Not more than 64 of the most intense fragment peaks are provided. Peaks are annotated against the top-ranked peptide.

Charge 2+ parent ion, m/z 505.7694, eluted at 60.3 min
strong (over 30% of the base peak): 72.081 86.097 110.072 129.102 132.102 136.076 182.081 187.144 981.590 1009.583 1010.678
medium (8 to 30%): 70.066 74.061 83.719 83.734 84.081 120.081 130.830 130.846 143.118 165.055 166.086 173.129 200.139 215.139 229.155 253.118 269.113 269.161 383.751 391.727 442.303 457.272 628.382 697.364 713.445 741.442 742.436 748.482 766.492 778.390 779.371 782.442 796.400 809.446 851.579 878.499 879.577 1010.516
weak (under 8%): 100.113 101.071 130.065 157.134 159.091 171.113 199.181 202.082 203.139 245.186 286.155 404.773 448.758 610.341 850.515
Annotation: 72.081 = immonium V; 74.061 = a1; 84.081 = immonium K-NH3; 86.097 = immonium L/I; 136.076 = immonium Y; 159.091 = immonium W; 182.081 = y1; 187.144 = a2; 202.082 = internal-NS; 215.139 = b2; 269.113 = y2; 286.155 = internal-VW; 442.303 = b4; 628.382 = b5; 778.390 = y6-H2O; 779.371 = y6-NH3; 796.400 = y6
Proposed peptides:
1) TLKVWNSY [0.99]
Elemental formula: C48H71N11O13
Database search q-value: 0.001
Precursor neutral mass: 1009.524 Da
Stretches of unproven order: T1-L2, K3-V4

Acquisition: The specimen is from Homo sapiens. Sample conditions: material: lung tumor tissue; clinical group: non-small cell lung carcinoma; extract: MHC class I immunoprecipitation (W6/32), eluted peptides. The experiment did not involve protease digestion of the sample. These spectra were measured on orbitrap.